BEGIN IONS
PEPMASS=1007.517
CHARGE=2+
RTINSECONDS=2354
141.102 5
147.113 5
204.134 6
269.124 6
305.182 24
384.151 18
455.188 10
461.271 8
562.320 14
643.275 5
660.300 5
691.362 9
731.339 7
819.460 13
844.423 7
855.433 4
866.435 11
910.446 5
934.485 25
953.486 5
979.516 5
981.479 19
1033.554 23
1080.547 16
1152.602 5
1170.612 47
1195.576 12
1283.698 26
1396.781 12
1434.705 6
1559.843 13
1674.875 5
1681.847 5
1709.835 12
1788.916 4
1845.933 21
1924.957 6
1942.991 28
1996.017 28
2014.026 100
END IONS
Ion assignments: 2014.026 [precursor] | 1170.612 [y11] | 1942.991 [y18] | 1283.698 [y12] | 934.485 [y9] | 305.182 [y3] | 1033.554 [y10] | 1845.933 [y17] | 981.479 [b9] | 384.151 [internal PGND] | 1080.547 [b10] | 562.320 [y6] | 1559.843 [y14] | 819.460 [y8] | 1396.781 [y13] | 1195.576 [b11] | 455.188 [b5] | 691.362 [y7] | 461.271 [y5] | 731.339 [b7] | 844.423 [b8] | 204.134 [y2] | 269.124 [internal PGN] | 1434.705 [b13-H2O] | 953.486 [a9] | 660.300 [internal PGNDYL] | 147.113 [y1] | 1674.875 [y15] | 141.102 [a2] | 1152.602 [y11-H2O] | 1788.916 [y16] | 855.433 [b16++]
Assignment: APGNDYLLHVDKETGVTGK
Posterior probability: 99%
Not ruled out: none close
PTMs: none | Molecular formula: C88H140N24O30 | Matched intensity: 87% | Backbone bonds with an ion: 17 of 18 | Protein: 34 kDa membrane antigen (tpd, A0A0B7H054) | Protein positions: 170-188 | Neutral mass: 2013.019 Da

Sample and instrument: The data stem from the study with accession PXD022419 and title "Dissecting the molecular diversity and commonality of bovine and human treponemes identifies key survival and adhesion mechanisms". Sample conditions: organism: Treponema phagedenis; material: cell pellet. Digestion enzyme: trypsin. Data acquired on Q Exactive.